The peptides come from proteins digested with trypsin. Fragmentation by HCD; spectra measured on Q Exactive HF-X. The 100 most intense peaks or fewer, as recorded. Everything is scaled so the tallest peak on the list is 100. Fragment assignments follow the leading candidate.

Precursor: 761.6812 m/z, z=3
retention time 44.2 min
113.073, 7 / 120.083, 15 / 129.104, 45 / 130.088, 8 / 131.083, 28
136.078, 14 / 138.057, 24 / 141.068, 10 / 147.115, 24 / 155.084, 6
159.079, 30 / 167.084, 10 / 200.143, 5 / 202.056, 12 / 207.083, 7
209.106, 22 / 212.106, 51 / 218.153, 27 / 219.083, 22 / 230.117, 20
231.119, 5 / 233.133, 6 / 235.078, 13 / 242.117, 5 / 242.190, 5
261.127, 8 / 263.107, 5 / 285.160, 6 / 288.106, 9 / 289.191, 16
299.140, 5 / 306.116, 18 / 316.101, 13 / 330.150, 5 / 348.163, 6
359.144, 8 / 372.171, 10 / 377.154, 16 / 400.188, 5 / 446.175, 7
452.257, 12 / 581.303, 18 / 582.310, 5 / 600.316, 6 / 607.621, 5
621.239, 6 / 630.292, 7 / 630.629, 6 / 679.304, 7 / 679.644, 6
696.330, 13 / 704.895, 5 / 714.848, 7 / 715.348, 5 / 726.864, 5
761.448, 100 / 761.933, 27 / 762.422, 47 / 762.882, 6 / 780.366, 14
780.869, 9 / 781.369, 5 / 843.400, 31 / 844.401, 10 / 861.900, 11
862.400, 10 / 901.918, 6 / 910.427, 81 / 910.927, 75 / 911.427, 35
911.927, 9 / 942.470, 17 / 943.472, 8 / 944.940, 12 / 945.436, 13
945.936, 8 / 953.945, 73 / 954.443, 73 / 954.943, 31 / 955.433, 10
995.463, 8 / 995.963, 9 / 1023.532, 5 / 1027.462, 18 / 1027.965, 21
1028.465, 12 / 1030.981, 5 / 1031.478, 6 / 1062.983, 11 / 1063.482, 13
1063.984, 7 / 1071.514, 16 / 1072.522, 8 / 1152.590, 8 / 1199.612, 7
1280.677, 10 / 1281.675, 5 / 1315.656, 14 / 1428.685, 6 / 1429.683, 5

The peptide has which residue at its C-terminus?
K, lysine.

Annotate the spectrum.
910.427 = y_15(2+), 910.927 = y_15(2+) iso1, 954.443 = y_16(2+) iso1, 953.945 = y_16(2+), 212.106 = b_3-18, 129.104 = y_1-18, 911.427 = y_15(2+) iso2, 954.943 = y_16(2+) iso2, 843.400 = y_7, 159.079 = b_2, 131.083 = a_2, 218.153 = y_2, 147.115 = y_1, 219.083 = int. AM(ox), 1027.965 = y_17(2+) iso1, 230.117 = b_3, 1027.462 = y_17(2+), 581.303 = y_5, 306.116 = int. SAM(ox), 942.470 = y_8, 1071.514 = y_9, 289.191 = y_3, 377.154 = b_4, 120.083 = F immonium, 780.366 = y_13(2+), 136.078 = Y immonium, 945.436 = y_16-18(2+) iso1, 1063.482 = y_18(2+) iso1, 696.330 = y_6, 235.078 = int. M(ox)S, 452.257 = y_4, 1028.465 = y_17(2+) iso2, 944.940 = y_16-18(2+), 1062.983 = y_18(2+), 861.900 = y_14(2+), 862.400 = y_14(2+) iso1, 844.401 = y_7 iso1, 141.068 = b_2-18, 780.869 = y_13(2+) iso1, 911.927 = y_15(2+) iso3, 288.106 = int. SAM(ox)-18, 995.963 = y_17-64(2+) iso1, 1072.522 = y_9 iso1, 261.127 = int. PY, 130.088 = y_1-17, 945.936 = y_16-18(2+) iso2, 943.472 = y_8 iso1, 995.463 = y_17-64(2+), 359.144 = b_4-18, 446.175 = b_5-18, 679.304 = y_6-17, 1063.984 = y_18(2+) iso2, 714.848 = y_12(2+), 207.083 = int. M(ox)S-28, 1199.612 = y_10, 621.239 = int. PYMND, 901.918 = y_15-17(2+), 348.163 = int. SPY, 1031.478 = y_18-64(2+) iso1, 1428.685 = y_12, 233.133 = int. PY-28, 400.188 = b_5-64, 715.348 = y_12(2+) iso1, 1030.981 = y_18-64(2+), 582.310 = y_5 iso1, 231.119 = b_3 iso1, 200.143 = y_2-18, 263.107 = int. FD, 1429.683 = y_12 iso1, 330.150 = int. SPY-18, 781.369 = y_13(2+) iso2

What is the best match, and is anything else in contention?
ASAM(ox)SPYMNDKEVFDEYAAK - 99%

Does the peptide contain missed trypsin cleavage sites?
1; cleavage was missed after K11.

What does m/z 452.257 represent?
For m/z 452.257, the assignment is y_4: the last 4 residues (YAAK), charge 1+.

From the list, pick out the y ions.
y1, y2, y3, y4, y5, y6, y7, y8, y9, y10, y12, y13, y14, y15, y16, y17 and y18.

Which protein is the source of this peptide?
Tyrosine decarboxylase (tdc, A0AAW8R8H0, Carnobacterium divergens), residues 584 to 603.